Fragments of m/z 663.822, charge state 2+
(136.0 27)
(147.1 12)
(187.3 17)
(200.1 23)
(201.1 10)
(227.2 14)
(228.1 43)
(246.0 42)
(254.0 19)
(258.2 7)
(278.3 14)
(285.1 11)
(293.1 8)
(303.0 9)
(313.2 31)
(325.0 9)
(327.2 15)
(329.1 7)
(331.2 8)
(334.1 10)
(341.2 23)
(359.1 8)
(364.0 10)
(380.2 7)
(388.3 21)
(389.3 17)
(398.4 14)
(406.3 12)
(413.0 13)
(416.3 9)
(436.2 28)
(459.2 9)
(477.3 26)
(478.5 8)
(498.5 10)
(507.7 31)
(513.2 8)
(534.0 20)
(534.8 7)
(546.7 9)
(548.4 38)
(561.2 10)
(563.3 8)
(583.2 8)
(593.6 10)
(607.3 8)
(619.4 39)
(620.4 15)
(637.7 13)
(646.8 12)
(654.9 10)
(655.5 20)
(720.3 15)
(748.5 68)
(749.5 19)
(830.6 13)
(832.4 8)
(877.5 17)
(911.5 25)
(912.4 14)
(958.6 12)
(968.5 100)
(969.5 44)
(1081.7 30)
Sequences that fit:
- SGTLGYEAAAQMK (confidence 0.99)
Mods: none
Formula: C56H91N15O20S
Monoisotopic mass: 1325.6286 Da
Bond coverage: 10 of 12
Protein's organism: Methylorubrum extorquens
Measured neutral mass: 1325.629 Da
Fragment annotation:
mz,ion
968.5,y9
748.5,y7
969.5,y9 iso1
228.1,b3-H2O
246.0,b3
619.4,y6
548.4,y5
1081.7,y10
136.0,imm. Y
477.3,y4
911.5,y8
341.2,b4-H2O
388.3,a5 or y3-H2O
749.5,y7 iso1
278.3,y2
912.4,y8 iso1
147.1,y1
406.3,y3
654.9,p-H2O^2
416.3,b5
459.2,y4-H2O
832.4,b9-H2O
331.2,a4

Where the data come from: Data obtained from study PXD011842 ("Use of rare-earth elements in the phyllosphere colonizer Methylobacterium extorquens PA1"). The sample analysed here came from Methylorubrum extorquens PA1. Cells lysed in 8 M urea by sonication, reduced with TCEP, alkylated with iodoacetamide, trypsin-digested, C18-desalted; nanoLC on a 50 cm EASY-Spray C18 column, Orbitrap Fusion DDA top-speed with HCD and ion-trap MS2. The peptides result from digestion with trypsin. Recorded with HCD fragmentation (instrument: Orbitrap Fusion). MS2 resolution: low (0.5 m/z tolerance).